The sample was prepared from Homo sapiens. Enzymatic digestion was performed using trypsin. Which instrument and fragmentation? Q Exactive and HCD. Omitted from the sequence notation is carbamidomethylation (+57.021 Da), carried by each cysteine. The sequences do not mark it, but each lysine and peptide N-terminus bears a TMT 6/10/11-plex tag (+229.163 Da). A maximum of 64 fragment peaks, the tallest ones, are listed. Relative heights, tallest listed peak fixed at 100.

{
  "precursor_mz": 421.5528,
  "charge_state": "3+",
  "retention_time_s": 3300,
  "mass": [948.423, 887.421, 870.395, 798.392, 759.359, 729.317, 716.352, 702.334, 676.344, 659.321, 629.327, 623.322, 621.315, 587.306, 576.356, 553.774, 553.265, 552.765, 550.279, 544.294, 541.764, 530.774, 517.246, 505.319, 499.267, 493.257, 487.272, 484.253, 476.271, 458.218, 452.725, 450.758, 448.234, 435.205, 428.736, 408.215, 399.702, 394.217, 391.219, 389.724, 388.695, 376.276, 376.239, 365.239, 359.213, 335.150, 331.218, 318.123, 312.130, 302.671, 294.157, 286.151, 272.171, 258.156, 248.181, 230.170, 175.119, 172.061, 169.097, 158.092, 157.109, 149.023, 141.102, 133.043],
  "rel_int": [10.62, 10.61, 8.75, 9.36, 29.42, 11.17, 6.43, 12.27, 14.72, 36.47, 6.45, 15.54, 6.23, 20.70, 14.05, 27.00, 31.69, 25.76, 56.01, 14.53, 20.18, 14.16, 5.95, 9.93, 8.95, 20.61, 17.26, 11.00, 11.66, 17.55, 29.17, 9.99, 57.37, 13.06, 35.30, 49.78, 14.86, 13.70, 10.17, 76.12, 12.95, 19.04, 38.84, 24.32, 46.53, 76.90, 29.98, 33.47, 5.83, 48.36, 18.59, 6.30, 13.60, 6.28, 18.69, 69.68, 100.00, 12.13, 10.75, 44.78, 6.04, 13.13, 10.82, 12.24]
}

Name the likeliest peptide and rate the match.
- EQGDRICR [0.99]

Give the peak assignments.
175.119 is y(1); 335.150 is y(2); 448.234 is y(3); 302.671 is y(4)++; 388.695 is y(6)++; 452.725 is y(7)++; 359.213 is b(1); 487.272 is b(2); 544.294 is b(3); 659.321 is b(4); 408.215 is b(5)++; 157.109 is y(1)-H2O; 158.092 is y(1)-NH3; 318.123 is y(2)-NH3; 587.306 is y(4)-NH3; 294.157 is y(4)-NH3++; 702.334 is y(5)-NH3; 759.359 is y(6)-NH3; 887.421 is y(7)-NH3; 798.392 is b(5)-NH3; 399.702 is b(5)-NH3++; 331.218 is a(1); 133.043 is C(cam) immonium; 230.170 is intact tag

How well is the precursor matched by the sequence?
Error in ppm: -2.7 (calculated m/z 421.5539).

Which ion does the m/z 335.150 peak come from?
m/z 335.150 is labelled y(2), which refers to the last 2 residues (CR), charge 1+.

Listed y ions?
y1, y2, y3, y4, y6 and y7.